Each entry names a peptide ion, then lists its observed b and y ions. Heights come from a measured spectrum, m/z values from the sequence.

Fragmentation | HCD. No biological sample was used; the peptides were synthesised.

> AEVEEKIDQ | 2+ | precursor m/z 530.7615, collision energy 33
147.076 / 15 = y1; 201.087 / 100 = b2; 262.103 / 11 = y2; 300.155 / 13 = b3; 503.282 / 24 = y4; 632.325 / 46 = y5; 761.368 / 64 = y6; 799.420 / 11 = b7
860.436 / 58 = y7

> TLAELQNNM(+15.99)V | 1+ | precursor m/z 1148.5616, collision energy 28
215.139 / 29 = b2; 265.122 / 47 = y2; 286.176 / 27 = b3; 379.165 / 45 = y3; 415.219 / 100 = b4; 493.208 / 88 = y4; 528.303 / 84 = b5; 621.266 / 93 = y5
656.361 / 50 = b6; 734.350 / 63 = y6; 770.404 / 37 = b7; 863.393 / 19 = y7; 884.447 / 44 = b8; 934.430 / 26 = y8; 1031.483 / 63 = b9

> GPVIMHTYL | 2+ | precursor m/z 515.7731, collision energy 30
132.102 / 19 = y1; 155.081 / 100 = b2; 254.150 / 53 = b3; 295.165 / 9 = y2; 367.234 / 6 = b4; 396.213 / 3 = y3; 450.226 / 2 = b8^2+; 487.262 / 21 = y8^2+
498.274 / 5 = b5; 533.272 / 23 = y4; 635.333 / 7 = b6; 664.312 / 28 = y5; 736.381 / 10 = b7; 777.396 / 48 = y6; 876.465 / 33 = y7; 899.444 / 7 = b8

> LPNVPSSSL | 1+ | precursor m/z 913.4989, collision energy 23
211.144 / 2 = b2; 325.187 / 9 = b3; 424.255 / 70 = b4; 490.251 / 100 = y5; 521.308 / 4 = b5; 589.319 / 10 = y6; 608.340 / 5 = b6; 695.372 / 12 = b7
703.362 / 5 = y7; 782.404 / 13 = b8; 800.415 / 15 = y8

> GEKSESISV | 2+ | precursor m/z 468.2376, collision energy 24
118.086 / 26 = y1; 187.071 / 5 = b2; 205.118 / 100 = y2; 315.166 / 2 = b3; 318.202 / 2 = y3; 366.182 / 3 = b7^2+; 402.198 / 1 = b4; 405.234 / 1 = y4
409.698 / 17 = b8^2+; 531.241 / 7 = b5; 618.273 / 14 = b6; 731.357 / 71 = b7; 749.404 / 11 = y7; 818.389 / 31 = b8

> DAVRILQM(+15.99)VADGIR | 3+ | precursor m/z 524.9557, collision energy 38
175.119 / 25 = y1; 187.071 / 19 = b2; 266.148 / 1 = y5^2+; 278.166 / 2 = b5^2+; 286.140 / 6 = b3; 288.203 / 2 = y2; 334.708 / 4 = b6^2+; 345.224 / 100 = y3
398.737 / 13 = b7^2+; 442.241 / 28 = b4; 460.251 / 43 = y4; 472.255 / 9 = b8^2+; 531.289 / 98 = y5; 555.325 / 28 = b5; 630.357 / 44 = y6; 644.364 / 7 = y11^2+
668.409 / 49 = b6; 693.898 / 8 = y12^2+; 777.392 / 10 = y7; 796.468 / 54 = b7; 905.451 / 2 = y8; 943.503 / 17 = b8; 1042.571 / 2 = b9

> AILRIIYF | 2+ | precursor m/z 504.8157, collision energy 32
166.086 / 64 = y1; 185.128 / 10 = b2; 284.202 / 3 = b5^2+; 329.150 / 33 = y2; 454.314 / 26 = b4; 567.398 / 48 = b5; 680.482 / 100 = b6; 711.419 / 8 = y5
824.503 / 75 = y6; 843.545 / 55 = b7; 937.587 / 3 = y7

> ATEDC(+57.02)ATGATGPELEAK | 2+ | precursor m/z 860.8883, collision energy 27
147.113 / 9 = y1; 173.092 / 15 = b2; 218.150 / 27 = y2; 302.135 / 5 = b3; 347.193 / 21 = y3; 417.162 / 21 = b4; 460.277 / 16 = y4; 577.192 / 20 = b5
589.319 / 1 = y5; 648.229 / 19 = b6; 652.811 / 4 = y13^2+; 686.372 / 23 = y6; 710.325 / 2 = y14^2+; 743.393 / 69 = y7; 749.277 / 13 = b7; 774.846 / 3 = y15^2+
806.299 / 8 = b8; 825.370 / 2 = y16^2+; 844.441 / 74 = y8; 877.336 / 11 = b9; 915.478 / 27 = y9; 972.500 / 100 = y10; 978.383 / 6 = b10; 1035.405 / 2 = b11
1073.547 / 89 = y11; 1144.584 / 41 = y12; 1261.500 / 2 = b13; 1304.615 / 19 = y13; 1374.584 / 3 = b14; 1419.642 / 16 = y14; 1503.627 / 1 = b15; 1548.685 / 4 = y15